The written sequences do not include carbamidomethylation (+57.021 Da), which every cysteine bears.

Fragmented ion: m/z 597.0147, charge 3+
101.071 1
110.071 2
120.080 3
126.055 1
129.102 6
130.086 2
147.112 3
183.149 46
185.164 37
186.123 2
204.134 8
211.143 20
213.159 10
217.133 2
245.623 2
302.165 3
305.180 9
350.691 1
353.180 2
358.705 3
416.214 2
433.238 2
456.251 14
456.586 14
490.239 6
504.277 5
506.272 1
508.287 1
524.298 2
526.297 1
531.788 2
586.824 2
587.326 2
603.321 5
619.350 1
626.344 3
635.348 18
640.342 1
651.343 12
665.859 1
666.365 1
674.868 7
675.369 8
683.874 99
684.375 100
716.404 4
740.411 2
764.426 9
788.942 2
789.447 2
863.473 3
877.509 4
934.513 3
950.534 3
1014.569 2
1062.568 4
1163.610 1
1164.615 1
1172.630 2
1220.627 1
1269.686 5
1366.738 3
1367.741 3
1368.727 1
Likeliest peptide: VIPLPPGTHLLFAQTGK (high, 99%)
PTMs: none; Chemical formula: C85H137N21O21; Calculated monoisotopic mass: 1788.0298 Da; Mass error: -4.2 ppm; Explained intensity: 86%; Bond coverage: 14 of 16; Protein: Nidogen-1 (NID1, P14543); Order taken from the database: V1-I2, G7-T8
Assigned peaks:
101.071 1 imm(Q)
110.071 2 imm(H)
120.080 3 imm(F)
126.055 1 ?
129.102 6 y1-H2O
130.086 2 y1-NH3
147.112 3 y1
183.149 46 int. IP-CO
185.164 37 a2
186.123 2 y2-H2O
204.134 8 y2
211.143 20 int. IP
213.159 10 b2
217.133 2 ?
245.623 2 ?
302.165 3 ?
305.180 9 y3
350.691 1 ?
353.180 2 int. PPGT
358.705 3 ?
416.214 2 y4-NH3
433.238 2 y4
456.251 14 ?
456.586 14 ?
490.239 6 int. PPGTH
504.277 5 y5
506.272 1 int. PGTHL
508.287 1 ?
524.298 2 ?
526.297 1 y15(3+)
531.788 2 ?
586.824 2 y11(2+)
587.326 2 y11(2+)+i
603.321 5 int. PPGTHL
619.350 1 int. PGTHLL
626.344 3 y12-H2O(2+)
635.348 18 y12(2+)
640.342 1 ?
651.343 12 y6
665.859 1 ?
666.365 1 ?
674.868 7 y13-H2O(2+)
675.369 8 y13-H2O(2+)+i
683.874 99 y13(2+)
684.375 100 y13(2+)+i
716.404 4 ?
740.411 2 y14(2+)
764.426 9 y7
788.942 2 y15(2+)
789.447 2 y15(2+)+i
863.473 3 ?
877.509 4 y8
934.513 3 ?
950.534 3 ?
1014.569 2 y9
1062.568 4 ?
1163.610 1 ?
1164.615 1 ?
1172.630 2 y11
1220.627 1 ?
1269.686 5 y12
1366.738 3 y13
1367.741 3 y13+i
1368.727 1 ?

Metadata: Origin (species): Homo sapiens. Subcellular fractionation (cytosol, nucleus, chromatin); SILAC light/medium/heavy mixed 1:1:1; methanol/chloroform precipitation; Lys-C/trypsin digestion; peptide fractionation into 12 fractions; EASY nLC-II C18 100 min gradient; Q Exactive top-10 HCD DDA. MS2 fragmentation method: HCD.